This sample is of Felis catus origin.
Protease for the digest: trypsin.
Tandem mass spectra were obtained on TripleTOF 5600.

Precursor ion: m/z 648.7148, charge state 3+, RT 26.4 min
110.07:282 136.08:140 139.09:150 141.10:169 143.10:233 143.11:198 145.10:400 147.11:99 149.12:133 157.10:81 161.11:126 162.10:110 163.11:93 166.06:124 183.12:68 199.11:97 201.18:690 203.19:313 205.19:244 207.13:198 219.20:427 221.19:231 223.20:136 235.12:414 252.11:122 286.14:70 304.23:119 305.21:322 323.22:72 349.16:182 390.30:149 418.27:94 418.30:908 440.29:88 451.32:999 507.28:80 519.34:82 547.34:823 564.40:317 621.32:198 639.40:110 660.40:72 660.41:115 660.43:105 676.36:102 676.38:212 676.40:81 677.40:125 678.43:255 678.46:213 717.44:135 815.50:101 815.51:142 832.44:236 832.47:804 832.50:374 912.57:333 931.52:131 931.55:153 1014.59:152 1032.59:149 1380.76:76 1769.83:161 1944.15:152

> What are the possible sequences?
[iTRAQ8plex]-IELGDVTPHNIK[iTRAQ8plex] (prob. 0.99)

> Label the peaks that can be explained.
{"110.07": "H immonium", "252.11": "int HN", "286.14": "int LGD", "305.21": "tag ion", "349.16": "int PHN", "390.30": "a1", "418.30": "b1", "451.32": "y1", "519.34": "a2", "547.34": "b2", "564.40": "y2", "660.43": "b3", "678.46": "y3", "717.44": "b4", "815.50": "y4", "832.47": "b5", "912.57": "y5", "931.55": "b6", "1014.59": "b7-H2O", "1032.59": "b7", "1380.76": "b10", "1944.15": "precursor"}

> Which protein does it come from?
N-alpha-acetyltransferase 50 (NAA50, A0ABI7XGN1), residues 23 to 34.

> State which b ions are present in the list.
b1, b2, b3, b4, b5, b6, b7 and b10.

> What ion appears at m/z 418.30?
At m/z 418.30: b1, corresponding to the first residue (I), charge 1+.

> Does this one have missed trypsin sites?
No missed sites.